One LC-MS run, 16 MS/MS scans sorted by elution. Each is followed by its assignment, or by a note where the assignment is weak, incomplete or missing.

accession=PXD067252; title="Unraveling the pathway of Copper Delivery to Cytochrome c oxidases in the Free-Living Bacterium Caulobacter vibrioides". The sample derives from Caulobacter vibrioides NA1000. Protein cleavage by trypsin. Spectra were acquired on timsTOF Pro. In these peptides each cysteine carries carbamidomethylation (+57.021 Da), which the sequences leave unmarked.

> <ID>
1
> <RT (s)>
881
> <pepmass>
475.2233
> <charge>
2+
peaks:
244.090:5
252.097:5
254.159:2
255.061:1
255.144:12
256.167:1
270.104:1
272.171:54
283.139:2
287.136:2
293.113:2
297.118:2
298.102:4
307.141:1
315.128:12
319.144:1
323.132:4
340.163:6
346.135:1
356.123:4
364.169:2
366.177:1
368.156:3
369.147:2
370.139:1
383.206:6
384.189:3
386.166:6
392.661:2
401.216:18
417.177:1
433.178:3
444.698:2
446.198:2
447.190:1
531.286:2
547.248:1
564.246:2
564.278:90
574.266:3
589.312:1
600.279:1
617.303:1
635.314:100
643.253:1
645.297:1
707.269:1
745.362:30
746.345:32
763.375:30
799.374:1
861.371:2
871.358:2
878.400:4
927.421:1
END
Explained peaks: {"y2 +PR": 272.17, "y3 +E": 401.22, "y4 +Y": 564.28, "y5 +A": 635.31, "y6 +Q": 763.38, "y7 +D": 878.40, "b3 +ADQ": 315.13, "b4 +A": 386.17, "y2-H2O": 254.16, "y2-NH3": 255.14, "y3-H2O": 383.21, "y3-NH3": 384.19, "y4-NH3": 547.25, "y5-H2O": 617.30, "y6-H2O": 745.36, "y6-NH3": 746.35, "y7-NH3": 861.37, "b3-H2O": 297.12, "b3-NH3": 298.10, "b4-H2O": 368.16, "a3": 287.14, "internal DQ": 244.09, "internal YE": 293.11}
Hits:
1. ADQAYEPR | 99%
Precursor error: +2.0 ppm
Species: Caulobacter vibrioides

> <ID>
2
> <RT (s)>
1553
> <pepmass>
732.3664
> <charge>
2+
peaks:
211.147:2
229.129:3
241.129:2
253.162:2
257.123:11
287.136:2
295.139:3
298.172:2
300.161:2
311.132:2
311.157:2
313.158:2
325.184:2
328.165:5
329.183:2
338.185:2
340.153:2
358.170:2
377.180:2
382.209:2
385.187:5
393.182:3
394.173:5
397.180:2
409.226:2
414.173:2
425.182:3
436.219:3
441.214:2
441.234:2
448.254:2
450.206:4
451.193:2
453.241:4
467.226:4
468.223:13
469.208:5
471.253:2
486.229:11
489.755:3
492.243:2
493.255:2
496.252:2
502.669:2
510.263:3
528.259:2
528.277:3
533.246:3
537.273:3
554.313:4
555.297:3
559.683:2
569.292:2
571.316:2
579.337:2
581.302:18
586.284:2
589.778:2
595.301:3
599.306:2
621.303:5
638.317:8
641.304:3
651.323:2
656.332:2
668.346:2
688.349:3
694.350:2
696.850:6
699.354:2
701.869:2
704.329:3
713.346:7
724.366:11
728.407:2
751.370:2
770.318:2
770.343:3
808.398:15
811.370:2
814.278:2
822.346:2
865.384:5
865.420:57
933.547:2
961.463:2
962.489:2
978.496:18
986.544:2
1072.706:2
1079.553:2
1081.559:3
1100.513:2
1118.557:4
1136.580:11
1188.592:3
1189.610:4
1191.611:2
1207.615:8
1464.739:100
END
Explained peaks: {"y2 +YR": 338.19, "y3 +E": 467.23, "y5 +NL": 694.35, "y6 +G": 751.37, "y7 +G": 808.40, "y8 +G": 865.42, "y9 +I": 978.50, "y9++": 489.76, "y10 +T": 1079.55, "y11 +G": 1136.58, "y12 +A": 1207.62, "y13++ +Q": 668.35, "y14++ +G": 696.85, "b3 +AGQ": 257.12, "b4 +A": 328.17, "b5 +G": 385.19, "b6 +T": 486.23, "b7 +I": 599.31, "b8 +G": 656.33, "b9 +G": 713.35, "y3-NH3": 450.21, "y9-NH3": 961.46, "y11-H2O": 1118.56, "y12-H2O": 1189.61, "y12-H2O++": 595.30, "b4-NH3": 311.13, "b6-H2O": 468.22, "b6-NH3": 469.21, "b7-H2O": 581.30, "b8-H2O": 638.32, "a3": 229.13, "internal GTIG": 329.18}
Hits:
1. AGQAGTIGGGNLEYR | 99%
Precursor error: +1.2 ppm
Species: Caulobacter vibrioides

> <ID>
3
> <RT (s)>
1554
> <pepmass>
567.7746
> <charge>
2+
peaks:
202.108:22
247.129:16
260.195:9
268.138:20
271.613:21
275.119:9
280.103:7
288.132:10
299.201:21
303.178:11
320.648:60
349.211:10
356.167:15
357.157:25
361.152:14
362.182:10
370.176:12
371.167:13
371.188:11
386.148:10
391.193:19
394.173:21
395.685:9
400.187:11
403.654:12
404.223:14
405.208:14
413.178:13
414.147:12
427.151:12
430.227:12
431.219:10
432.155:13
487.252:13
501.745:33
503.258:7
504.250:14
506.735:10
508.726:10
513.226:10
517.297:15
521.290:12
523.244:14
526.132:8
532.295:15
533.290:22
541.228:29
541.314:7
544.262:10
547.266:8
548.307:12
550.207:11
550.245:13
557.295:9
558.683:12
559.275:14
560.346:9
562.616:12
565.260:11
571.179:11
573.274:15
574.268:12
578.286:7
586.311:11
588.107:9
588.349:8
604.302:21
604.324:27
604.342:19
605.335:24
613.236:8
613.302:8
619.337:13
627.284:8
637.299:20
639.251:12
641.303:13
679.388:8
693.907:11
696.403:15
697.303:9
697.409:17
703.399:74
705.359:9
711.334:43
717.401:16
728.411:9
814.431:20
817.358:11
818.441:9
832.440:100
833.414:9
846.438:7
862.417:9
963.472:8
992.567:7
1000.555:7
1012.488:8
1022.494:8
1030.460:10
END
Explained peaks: {"y4": 517.30, "y5 +S": 604.32, "y6 +V": 703.40, "y7 +E": 832.44, "y8 +M": 963.47, "b4": 432.16, "y5-H2O": 586.31, "y7-H2O": 814.43, "y9-H2O++": 501.75, "b4-H2O": 414.15, "a3": 275.12}
Hits:
1. NGMEVSLQEK | 99%
Precursor error: -3.5 ppm
Species: Caulobacter vibrioides

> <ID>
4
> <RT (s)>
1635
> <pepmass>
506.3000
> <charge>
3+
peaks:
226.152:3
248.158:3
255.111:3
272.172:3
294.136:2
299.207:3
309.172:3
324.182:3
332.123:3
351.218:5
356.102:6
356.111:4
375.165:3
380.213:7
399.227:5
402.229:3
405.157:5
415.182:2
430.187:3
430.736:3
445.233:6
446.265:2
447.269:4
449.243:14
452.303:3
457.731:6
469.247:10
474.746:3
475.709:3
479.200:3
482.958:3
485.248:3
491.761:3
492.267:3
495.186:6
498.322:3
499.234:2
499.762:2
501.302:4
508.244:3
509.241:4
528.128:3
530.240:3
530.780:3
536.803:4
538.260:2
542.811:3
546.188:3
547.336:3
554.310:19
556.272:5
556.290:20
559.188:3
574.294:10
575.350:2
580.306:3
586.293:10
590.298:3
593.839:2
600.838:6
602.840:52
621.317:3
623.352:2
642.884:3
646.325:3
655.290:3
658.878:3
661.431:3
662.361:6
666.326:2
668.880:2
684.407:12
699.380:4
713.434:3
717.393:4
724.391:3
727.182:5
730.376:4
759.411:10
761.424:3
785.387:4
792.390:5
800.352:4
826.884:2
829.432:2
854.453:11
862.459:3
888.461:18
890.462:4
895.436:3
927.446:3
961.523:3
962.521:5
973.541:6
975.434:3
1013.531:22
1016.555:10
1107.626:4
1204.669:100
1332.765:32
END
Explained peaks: {"y4": 446.27, "y8": 854.45, "y10 +PR": 1107.63, "y10++": 554.31, "y11 +P": 1204.67, "y11++": 602.84, "y11+++": 402.23, "y12 +K": 1332.77, "b11++": 600.84, "y3-H2O": 299.21, "y11-H2O++": 593.84, "internal DEIG": 415.18, "internal PRPPV": 547.34, "internal PRPPVD": 662.36}
Hits:
1. ALKPPRPPVDEIGK | 90%
Precursor error: +0.6 ppm
Species: Caulobacter vibrioides

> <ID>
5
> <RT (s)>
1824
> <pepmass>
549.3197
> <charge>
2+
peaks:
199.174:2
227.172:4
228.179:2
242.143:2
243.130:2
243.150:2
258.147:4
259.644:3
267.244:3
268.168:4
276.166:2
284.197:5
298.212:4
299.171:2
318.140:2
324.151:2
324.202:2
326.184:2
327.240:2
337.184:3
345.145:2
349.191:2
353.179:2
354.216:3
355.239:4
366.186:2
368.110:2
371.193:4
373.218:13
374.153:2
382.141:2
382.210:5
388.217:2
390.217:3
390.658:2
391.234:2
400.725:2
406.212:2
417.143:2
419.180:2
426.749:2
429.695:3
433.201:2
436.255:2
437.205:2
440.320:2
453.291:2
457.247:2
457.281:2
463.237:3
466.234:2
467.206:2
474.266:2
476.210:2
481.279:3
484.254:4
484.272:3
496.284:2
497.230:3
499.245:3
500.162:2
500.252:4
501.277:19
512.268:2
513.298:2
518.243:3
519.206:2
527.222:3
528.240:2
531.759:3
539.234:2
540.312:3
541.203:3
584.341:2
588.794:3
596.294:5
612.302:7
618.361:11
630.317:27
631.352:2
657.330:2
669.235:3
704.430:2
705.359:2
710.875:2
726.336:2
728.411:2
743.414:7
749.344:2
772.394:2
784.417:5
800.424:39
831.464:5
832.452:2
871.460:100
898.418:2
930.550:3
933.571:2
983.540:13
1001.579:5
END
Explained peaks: {"y2 +TR": 276.17, "y3 +P": 373.22, "y4 +Q": 501.28, "y5 +E": 630.32, "y7 +GL": 800.42, "y8 +A": 871.46, "b2 +LL": 227.17, "b3 +A": 298.21, "y4-NH3": 484.25, "precursor-H2O++": 540.31, "internal LEQ-H2O": 353.18, "internal LEQ": 371.19}
Hits:
1. LLAGLEQPTR | 99%
Precursor error: +0.7 ppm
Species: Caulobacter vibrioides

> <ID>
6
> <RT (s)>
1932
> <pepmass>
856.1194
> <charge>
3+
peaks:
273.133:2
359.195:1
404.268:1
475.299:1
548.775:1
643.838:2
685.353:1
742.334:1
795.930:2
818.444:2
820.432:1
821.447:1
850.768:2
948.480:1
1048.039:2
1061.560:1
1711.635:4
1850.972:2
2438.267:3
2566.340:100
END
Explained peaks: {"y3 +TRK": 404.27, "y4 +A": 475.30, "y9": 948.48, "y10 +I": 1061.56, "y12++ +PQ": 643.84, "a2": 273.13, "precursor": 2566.34}
Hits:
1. NWNELIRPEKPQIETGADATRK | 60%

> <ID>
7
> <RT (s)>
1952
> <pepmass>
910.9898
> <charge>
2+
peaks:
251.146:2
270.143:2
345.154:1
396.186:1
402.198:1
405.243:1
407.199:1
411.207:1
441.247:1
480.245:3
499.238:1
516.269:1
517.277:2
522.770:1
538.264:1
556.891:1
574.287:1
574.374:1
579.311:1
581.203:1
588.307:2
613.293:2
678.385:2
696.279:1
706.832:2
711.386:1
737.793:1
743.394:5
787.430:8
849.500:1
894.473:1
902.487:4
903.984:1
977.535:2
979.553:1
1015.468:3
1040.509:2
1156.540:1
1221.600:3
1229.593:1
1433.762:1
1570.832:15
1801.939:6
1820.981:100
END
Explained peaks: {"y6": 678.39, "y9 +EAV": 977.54, "y14": 1433.76, "y15 +H": 1570.83, "b2 +HL": 251.15, "b4 +HQ": 516.27, "b7 +AGV": 743.39, "b10++ +TEA": 522.77, "b4-NH3": 499.24, "precursor-NH3++": 902.49, "precursor": 1820.98}
Hits:
1. HLHQAGVTEAVVVTGFR | 90%
Precursor error: -2.3 ppm
Species: Caulobacter vibrioides

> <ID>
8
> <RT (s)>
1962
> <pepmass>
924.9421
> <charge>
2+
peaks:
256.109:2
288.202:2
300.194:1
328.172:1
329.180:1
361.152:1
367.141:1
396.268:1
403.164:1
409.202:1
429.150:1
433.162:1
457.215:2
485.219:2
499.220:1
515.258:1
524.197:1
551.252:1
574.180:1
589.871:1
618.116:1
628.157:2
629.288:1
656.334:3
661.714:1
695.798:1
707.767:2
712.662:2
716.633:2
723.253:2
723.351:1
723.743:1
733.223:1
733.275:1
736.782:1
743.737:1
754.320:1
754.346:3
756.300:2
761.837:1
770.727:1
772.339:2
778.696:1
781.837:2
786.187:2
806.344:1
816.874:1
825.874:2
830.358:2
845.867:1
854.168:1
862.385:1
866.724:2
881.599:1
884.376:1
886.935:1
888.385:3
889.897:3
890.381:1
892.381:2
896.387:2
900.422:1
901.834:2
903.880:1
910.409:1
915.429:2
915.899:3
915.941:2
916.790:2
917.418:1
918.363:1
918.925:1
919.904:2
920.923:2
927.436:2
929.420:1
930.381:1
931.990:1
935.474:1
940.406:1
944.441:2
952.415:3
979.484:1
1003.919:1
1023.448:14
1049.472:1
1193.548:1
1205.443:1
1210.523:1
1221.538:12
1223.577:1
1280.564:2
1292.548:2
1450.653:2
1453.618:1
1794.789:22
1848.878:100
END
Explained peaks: {"y4": 515.26, "y5 +N": 629.29, "y11": 1193.55, "y13 +ME": 1453.62, "b4": 396.27, "b6 +ME": 656.33, "b9 +GAM": 915.43, "y8-NH3": 917.42, "y15-NH3++": 816.87, "precursor-H2O++": 915.94, "precursor": 1848.88}
Hits:
1. KAPVMEGAMSFANPQDR | 90%
Precursor error: +2.1 ppm
Species: Caulobacter vibrioides

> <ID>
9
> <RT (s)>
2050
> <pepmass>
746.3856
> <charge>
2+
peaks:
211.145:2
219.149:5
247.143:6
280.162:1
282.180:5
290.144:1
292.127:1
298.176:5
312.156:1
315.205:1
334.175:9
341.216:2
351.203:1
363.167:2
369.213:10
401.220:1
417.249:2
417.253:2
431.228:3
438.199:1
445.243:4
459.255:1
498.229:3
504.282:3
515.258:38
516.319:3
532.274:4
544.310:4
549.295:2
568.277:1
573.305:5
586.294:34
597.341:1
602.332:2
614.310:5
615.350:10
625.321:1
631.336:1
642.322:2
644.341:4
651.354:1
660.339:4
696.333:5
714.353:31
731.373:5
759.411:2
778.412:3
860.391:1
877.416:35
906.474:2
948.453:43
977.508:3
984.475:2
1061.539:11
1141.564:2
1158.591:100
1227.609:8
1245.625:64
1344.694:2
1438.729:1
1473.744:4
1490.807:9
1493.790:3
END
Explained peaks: {"y2 +DR": 290.14, "y4 +PQ": 515.26, "y5 +A": 586.29, "y6 +Q": 714.35, "y7 +Y": 877.42, "y8 +A": 948.45, "y9 +I": 1061.54, "y10 +P": 1158.59, "y11 +S": 1245.63, "y12 +V": 1344.69, "b2 +FV": 247.14, "b3 +S": 334.18, "b4 +P": 431.23, "b5 +I": 544.31, "b6 +A": 615.35, "b7 +Y": 778.41, "b8 +Q": 906.47, "b9 +A": 977.51, "y4-NH3": 498.23, "y5-H2O": 568.28, "y7-NH3": 860.39, "y10-NH3": 1141.56, "y11-H2O": 1227.61, "y11-H2O++": 614.31, "b6-H2O": 597.34, "a2": 219.15, "a5": 516.32, "internal PI": 211.15, "internal PIA": 282.18, "internal YQ": 292.13, "internal SPI": 298.18, "internal AYQ": 363.17, "internal SPIA": 369.21, "internal PIAY": 445.24, "internal PIAYQ": 573.31, "internal PIAYQA": 644.34}
Hits:
1. FVSPIAYQAPQDR | 99%
Precursor error: +3.3 ppm
Species: Caulobacter vibrioides

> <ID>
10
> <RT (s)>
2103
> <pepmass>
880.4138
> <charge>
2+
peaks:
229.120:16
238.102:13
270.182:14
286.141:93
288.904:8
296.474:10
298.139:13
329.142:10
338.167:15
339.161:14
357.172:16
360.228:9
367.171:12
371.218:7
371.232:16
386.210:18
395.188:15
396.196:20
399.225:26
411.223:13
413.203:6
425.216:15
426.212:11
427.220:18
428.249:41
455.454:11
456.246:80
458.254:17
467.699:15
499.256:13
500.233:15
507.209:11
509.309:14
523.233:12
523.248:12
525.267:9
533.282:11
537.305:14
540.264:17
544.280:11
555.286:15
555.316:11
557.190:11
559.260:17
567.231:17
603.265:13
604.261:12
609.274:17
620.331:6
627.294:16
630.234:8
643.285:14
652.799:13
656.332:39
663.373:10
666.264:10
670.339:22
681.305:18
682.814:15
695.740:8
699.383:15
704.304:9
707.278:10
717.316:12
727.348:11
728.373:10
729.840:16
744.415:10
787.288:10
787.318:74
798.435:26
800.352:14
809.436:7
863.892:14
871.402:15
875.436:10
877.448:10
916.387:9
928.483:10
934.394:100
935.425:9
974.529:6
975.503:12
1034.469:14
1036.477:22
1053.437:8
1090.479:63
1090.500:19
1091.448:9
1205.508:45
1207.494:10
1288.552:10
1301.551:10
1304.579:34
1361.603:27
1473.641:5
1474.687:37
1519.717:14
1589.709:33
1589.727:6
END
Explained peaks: {"y4": 426.21, "y5 +N": 540.26, "y6 +S": 627.29, "y7 +C": 787.32, "y8 +F": 934.39, "y8++": 467.70, "y10 +GV": 1090.48, "y11 +D": 1205.51, "y11++": 603.27, "y12 +V": 1304.58, "y12++": 652.80, "y13 +G": 1361.60, "y13++": 681.31, "y14 +L": 1474.69, "y15 +D": 1589.71, "b3 +AVD": 286.14, "b4 +L": 399.23, "b5 +G": 456.25, "b6 +V": 555.32, "b7 +D": 670.34, "b8 +G": 727.35, "y5-NH3": 523.23, "y6-H2O": 609.27, "y8-H2O": 916.39, "b6-H2O": 537.31, "a4": 371.23, "a5": 428.25, "precursor-H2O++": 871.40, "internal DL": 229.12, "internal LGV": 270.18}
Hits:
1. AVDLGVDGVFCSNHGGR | 99%
Precursor error: +1.3 ppm
Species: Caulobacter vibrioides

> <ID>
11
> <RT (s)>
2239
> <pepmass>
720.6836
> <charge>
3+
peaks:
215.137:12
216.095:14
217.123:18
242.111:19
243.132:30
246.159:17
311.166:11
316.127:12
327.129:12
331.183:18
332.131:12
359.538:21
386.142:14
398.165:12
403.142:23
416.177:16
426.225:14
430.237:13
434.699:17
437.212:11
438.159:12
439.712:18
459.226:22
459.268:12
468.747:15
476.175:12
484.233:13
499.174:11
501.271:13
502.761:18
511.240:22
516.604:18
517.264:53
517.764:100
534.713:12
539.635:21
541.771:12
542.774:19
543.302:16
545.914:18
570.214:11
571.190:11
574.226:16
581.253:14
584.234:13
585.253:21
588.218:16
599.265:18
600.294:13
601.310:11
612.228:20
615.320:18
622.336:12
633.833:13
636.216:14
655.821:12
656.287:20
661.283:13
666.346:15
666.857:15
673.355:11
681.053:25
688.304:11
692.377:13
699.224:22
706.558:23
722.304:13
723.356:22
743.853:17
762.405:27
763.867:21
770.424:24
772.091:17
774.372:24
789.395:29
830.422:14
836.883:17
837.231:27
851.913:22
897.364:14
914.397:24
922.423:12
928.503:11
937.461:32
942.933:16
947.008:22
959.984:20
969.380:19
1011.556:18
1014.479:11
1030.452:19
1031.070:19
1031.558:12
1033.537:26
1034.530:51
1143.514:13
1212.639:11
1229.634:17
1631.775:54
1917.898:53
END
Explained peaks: {"y3 +NHR": 426.23, "y6 +SYL": 789.40, "y8 +PF": 1033.54, "y8++": 517.26, "y10 +PV": 1229.63, "y10++": 615.32, "y12++ +DT": 723.36, "y14 +AD": 1631.78, "y15++ +A": 851.91, "y17 +SQ": 1917.90, "b2 +LE": 243.13, "b6": 600.29, "b5-H2O": 511.24, "a2": 215.14, "internal ADDT": 403.14, "internal ESQA": 416.18}
Hits:
1. LESQAADDTPVPFSYLNHR | 99%
Precursor error: +0.3 ppm
Species: Caulobacter vibrioides

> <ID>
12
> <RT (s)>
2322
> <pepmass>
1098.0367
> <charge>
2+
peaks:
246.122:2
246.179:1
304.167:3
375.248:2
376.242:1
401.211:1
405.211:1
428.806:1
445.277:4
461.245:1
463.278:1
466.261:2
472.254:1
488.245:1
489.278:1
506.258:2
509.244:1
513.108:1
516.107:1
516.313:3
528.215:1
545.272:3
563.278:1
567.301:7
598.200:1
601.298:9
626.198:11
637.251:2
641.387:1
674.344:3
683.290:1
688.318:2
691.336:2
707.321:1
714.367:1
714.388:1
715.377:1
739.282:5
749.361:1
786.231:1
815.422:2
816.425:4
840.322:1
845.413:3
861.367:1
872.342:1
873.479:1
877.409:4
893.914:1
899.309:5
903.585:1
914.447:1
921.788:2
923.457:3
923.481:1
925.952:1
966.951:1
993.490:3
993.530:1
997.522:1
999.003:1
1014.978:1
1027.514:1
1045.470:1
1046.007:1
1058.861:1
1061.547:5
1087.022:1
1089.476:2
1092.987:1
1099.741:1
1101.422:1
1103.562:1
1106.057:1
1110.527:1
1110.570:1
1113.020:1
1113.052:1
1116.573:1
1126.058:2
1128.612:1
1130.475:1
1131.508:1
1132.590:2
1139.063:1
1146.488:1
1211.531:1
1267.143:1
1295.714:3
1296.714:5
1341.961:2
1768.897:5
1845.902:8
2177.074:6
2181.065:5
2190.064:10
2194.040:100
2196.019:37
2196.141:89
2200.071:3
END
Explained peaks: {"y2 +VK": 246.18, "y4 +AQ": 445.28, "y5 +A": 516.31, "y8 +DEI": 873.48, "y10 +ST": 1061.55, "y11 +A": 1132.59, "y16++": 845.41, "y18 +GV": 1845.90, "y18++": 923.46, "b5": 506.26, "b6 +G": 563.28, "b7 +Q": 691.34, "b9 +GE": 877.41, "y18-H2O++": 914.45, "b5-H2O": 488.25, "b6-H2O": 545.27, "b10-H2O": 1045.47}
Hits:
1. TTFGVGQGEWASTDEIAAQVK | 90%
Precursor error: +2.1 ppm
Species: Caulobacter vibrioides

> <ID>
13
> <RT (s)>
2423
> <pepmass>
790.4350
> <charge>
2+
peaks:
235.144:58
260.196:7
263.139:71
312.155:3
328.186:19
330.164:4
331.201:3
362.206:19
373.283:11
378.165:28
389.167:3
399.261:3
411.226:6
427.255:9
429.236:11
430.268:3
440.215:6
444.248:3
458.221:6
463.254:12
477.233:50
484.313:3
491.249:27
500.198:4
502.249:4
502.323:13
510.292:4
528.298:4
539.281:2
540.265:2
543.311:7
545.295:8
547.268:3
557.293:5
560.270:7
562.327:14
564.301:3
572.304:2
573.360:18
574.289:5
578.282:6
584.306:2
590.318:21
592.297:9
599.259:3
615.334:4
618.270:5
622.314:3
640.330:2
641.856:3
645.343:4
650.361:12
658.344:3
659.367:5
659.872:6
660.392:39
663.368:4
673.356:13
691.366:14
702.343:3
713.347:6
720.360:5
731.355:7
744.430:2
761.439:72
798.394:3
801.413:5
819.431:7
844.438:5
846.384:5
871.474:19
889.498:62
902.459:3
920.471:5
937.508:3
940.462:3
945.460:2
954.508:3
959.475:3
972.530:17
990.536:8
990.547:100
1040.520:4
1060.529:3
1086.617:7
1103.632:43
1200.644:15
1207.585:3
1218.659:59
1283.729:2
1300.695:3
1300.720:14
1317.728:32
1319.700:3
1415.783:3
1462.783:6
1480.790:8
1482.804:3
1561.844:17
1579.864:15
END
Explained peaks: {"y2 +LK": 260.20, "y3 +L": 373.28, "y4 +E": 502.32, "y5 +A": 573.36, "y6 +S": 660.39, "y7 +T": 761.44, "y8 +Q": 889.50, "y9 +T": 990.55, "y10 +L": 1103.63, "y11 +D": 1218.66, "y12 +V": 1317.73, "y12++": 659.37, "y13 +Y": 1480.79, "b2 +VY": 263.14, "b3 +V": 362.21, "b4 +D": 477.23, "b5 +L": 590.32, "b6 +T": 691.37, "b7 +Q": 819.43, "b8 +T": 920.47, "b11 +SAE": 1207.59, "y4-H2O": 484.31, "y9-H2O": 972.53, "y10-H2O++": 543.31, "y11-H2O": 1200.64, "y12-NH3": 1300.70, "y12-H2O++": 650.36, "y13-H2O": 1462.78, "b5-H2O": 572.30, "b6-H2O": 673.36, "b7-H2O": 801.41, "b8-H2O": 902.46, "b10-H2O": 1060.53, "a2": 235.14, "a5": 562.33, "a6": 663.37, "precursor": 1579.86, "internal DLT-H2O": 312.16, "internal VDL": 328.19, "internal DLT": 330.16, "internal YVD": 378.17, "internal TSAE": 389.17, "internal AELL": 427.26, "internal VDLT": 429.24, "internal LTQT": 444.25, "internal DLTQ": 458.22, "internal YVDL": 491.25, "y12++ M+1": 659.87}
Hits:
1. VYVDLTQTSAELLK | 99%
Precursor error: +3.1 ppm
Species: Caulobacter vibrioides

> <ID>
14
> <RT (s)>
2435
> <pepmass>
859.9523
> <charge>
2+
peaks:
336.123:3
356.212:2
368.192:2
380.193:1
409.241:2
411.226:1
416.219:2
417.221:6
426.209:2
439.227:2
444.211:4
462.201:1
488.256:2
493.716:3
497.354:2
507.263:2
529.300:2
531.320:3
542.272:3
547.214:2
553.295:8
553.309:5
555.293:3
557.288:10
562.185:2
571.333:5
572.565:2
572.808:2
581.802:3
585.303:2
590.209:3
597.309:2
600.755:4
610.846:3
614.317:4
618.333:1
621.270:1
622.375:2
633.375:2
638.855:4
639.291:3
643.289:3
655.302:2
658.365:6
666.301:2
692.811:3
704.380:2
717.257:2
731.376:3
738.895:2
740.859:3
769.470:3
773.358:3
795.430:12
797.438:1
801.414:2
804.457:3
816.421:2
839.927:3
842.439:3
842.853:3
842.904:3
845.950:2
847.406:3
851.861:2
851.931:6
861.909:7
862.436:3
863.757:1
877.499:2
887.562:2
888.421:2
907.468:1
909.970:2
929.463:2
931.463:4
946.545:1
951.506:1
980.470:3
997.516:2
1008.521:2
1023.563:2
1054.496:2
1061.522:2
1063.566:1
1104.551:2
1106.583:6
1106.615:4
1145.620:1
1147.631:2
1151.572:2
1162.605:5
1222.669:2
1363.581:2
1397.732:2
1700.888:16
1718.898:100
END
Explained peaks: {"y4": 571.33, "y5 +S": 658.37, "y6 +H": 795.43, "y8 +GV": 951.51, "y9 +G": 1008.52, "y10++ +P": 553.30, "y11 +G": 1162.61, "y11++": 581.80, "y14++ +SNL": 738.90, "b4": 444.21, "b5 +L": 557.29, "b6 +G": 614.32, "b11": 1061.52, "y11-H2O++": 572.81, "b10-NH3": 907.47, "precursor": 1718.90}
Hits:
1. [Acetyl]-SLSNLGPGGVHSPLWR | 99%
Precursor error: +0.0 ppm
Species: Caulobacter vibrioides

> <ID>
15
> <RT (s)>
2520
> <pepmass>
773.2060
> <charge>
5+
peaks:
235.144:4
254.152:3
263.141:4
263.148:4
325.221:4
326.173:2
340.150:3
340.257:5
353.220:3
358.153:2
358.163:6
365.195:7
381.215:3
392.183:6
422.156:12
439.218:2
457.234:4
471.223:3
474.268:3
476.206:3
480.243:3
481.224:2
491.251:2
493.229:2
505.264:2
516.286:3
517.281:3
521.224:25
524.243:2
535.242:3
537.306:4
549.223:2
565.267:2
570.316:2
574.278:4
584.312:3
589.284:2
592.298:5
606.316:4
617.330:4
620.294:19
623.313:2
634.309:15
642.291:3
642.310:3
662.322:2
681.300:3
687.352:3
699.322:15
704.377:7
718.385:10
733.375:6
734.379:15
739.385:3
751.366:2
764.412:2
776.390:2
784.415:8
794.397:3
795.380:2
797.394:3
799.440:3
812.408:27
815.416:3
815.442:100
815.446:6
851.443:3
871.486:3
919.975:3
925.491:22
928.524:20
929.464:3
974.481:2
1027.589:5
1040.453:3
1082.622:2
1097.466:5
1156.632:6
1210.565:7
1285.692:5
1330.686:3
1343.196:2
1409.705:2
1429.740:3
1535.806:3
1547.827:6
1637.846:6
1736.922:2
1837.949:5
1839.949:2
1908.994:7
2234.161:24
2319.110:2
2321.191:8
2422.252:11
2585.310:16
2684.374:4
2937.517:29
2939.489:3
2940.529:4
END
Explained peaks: {"y3 +AYK": 381.22, "y5 +GV": 537.31, "y15": 1637.85, "y16 +V": 1736.92, "y17 +T": 1837.95, "y18 +A": 1908.99, "y21 +PEV": 2234.16, "y22 +S": 2321.19, "y23 +T": 2422.25, "y24 +Y": 2585.31, "y25 +V": 2684.37, "y28 +PGV": 2937.52, "b4": 365.20, "b7 +NYG": 699.32, "b8 +I": 812.41, "b9 +I": 925.49, "b8-H2O": 794.40, "b8-NH3": 795.38, "a8": 784.42, "internal PGV": 254.15, "internal PEV": 326.17, "internal DEL-H2O": 340.15, "internal PGVV": 353.22, "internal DEL": 358.16, "internal PGVVY": 516.29, "internal PGVVYT": 617.33}
Hits:
1. AGHVNYGIIPGVVYTSPEVATVGKTEDELKAEGVAYK | 90%
Precursor error: +2.6 ppm
Species: Caulobacter vibrioides

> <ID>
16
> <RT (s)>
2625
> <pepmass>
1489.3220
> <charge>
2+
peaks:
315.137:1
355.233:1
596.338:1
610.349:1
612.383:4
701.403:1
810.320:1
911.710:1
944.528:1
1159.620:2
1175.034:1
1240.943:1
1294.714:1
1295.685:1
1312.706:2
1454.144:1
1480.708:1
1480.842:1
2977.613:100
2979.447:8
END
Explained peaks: {"y6": 612.38, "y9 +NAF": 944.53, "y11 +NT": 1159.62, "b4": 355.23, "b7 +PGT": 610.35, "precursor": 2977.61}
Hits:
1. AVLAPGTQTENLVPVQTVNTNAFPVAGIR | 60%